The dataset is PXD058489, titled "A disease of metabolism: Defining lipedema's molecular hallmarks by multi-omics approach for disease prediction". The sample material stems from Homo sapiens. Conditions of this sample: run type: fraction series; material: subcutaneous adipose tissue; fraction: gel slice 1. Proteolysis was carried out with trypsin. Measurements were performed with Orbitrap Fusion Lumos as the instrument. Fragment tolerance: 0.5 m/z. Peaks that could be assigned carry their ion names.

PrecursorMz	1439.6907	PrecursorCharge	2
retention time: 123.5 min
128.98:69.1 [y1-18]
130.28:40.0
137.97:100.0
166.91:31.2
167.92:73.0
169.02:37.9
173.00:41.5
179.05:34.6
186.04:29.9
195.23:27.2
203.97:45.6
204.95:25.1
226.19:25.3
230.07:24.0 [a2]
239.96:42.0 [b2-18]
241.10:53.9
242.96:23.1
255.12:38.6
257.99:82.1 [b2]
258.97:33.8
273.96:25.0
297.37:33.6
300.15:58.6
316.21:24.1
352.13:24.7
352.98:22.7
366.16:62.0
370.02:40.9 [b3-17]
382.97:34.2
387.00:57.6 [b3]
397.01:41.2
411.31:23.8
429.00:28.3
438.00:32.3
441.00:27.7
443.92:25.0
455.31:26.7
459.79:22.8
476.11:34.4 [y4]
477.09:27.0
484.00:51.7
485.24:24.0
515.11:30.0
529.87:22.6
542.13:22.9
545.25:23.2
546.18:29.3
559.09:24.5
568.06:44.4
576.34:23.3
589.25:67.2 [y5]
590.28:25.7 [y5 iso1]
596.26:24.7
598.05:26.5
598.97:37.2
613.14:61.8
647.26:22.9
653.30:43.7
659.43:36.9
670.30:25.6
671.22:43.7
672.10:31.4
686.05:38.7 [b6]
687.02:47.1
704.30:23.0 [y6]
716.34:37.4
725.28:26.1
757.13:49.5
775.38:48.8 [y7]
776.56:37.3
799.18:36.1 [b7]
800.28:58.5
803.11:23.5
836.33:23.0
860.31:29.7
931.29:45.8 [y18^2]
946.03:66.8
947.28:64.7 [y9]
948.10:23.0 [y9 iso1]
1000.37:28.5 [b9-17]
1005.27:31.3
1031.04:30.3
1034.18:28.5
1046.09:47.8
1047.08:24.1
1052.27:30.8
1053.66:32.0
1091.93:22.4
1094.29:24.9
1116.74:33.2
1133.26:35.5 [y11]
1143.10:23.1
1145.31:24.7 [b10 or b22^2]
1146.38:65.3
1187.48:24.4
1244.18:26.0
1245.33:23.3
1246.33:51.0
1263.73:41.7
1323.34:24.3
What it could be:
1) KEELGELFAQVPSMGEEGGDADLSIEK | secure
PTMs: none | Bonds covered: 11 of 26 | Protein match: Spectrin beta chain, erythrocytic (SPTB, P11277) | Residues: 1432-1458 | Species: Homo sapiens